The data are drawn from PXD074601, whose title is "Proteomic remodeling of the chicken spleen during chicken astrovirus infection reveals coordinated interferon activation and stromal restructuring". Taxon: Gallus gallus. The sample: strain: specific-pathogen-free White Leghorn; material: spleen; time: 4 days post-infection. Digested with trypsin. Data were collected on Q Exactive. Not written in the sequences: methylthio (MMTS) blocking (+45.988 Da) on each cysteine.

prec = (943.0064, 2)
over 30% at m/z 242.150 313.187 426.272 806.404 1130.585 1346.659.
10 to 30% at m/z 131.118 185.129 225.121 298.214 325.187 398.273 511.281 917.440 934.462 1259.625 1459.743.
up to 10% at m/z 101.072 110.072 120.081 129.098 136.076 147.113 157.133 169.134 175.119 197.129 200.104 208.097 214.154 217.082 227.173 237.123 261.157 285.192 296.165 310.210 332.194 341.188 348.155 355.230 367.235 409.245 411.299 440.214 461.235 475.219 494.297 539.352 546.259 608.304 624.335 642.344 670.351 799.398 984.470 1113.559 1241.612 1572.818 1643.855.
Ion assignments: 147.113 (y1 +K); 261.157 (y2 +N); 332.194 (y3 +A); 461.235 (y4 +E); 608.304 (y5 +F); 806.404 (y7 +PT); 934.462 (y8 +Q); 1130.585 (y10 +PV); 1259.625 (y11 +E); 1346.659 (y12 +S); 1459.743 (y13 +L); 1572.818 (y14 +L); 1643.855 (y15 +A); 242.150 (b2 +LQ); 313.187 (b3 +A); 426.272 (b4 +L); 539.352 (b5 +L); 917.440 (y8-NH3); 1113.559 (y10-NH3); 1241.612 (y11-H2O); 225.121 (b2-NH3); 409.245 (b4-NH3); 214.154 (a2); 285.192 (a3); 398.273 (a4); 157.133 (internal-AL-CO); 169.134 (internal-PV-CO); 185.129 (internal-AL); 197.129 (internal-PV); 200.104 (internal-QA); 217.082 (internal-SE); 298.214 (internal-ALL); 325.187 (internal-PVQ); 348.155 (internal-FEA); 475.219 (internal-PTFE); 546.259 (internal-PTFEA); 101.072 (immonium Q); 120.081 (immonium F)
Rank 1: LQALLSEPVQPTFEANK - 99%
Modified residues: none | Monoisotopic mass: 1883.9993 Da | Mass error: -0.5 ppm | Matched intensity: 84% | Bond coverage: 13 of 16 | Stretches of unproven order: L1-Q2, P8-V9, P11-T12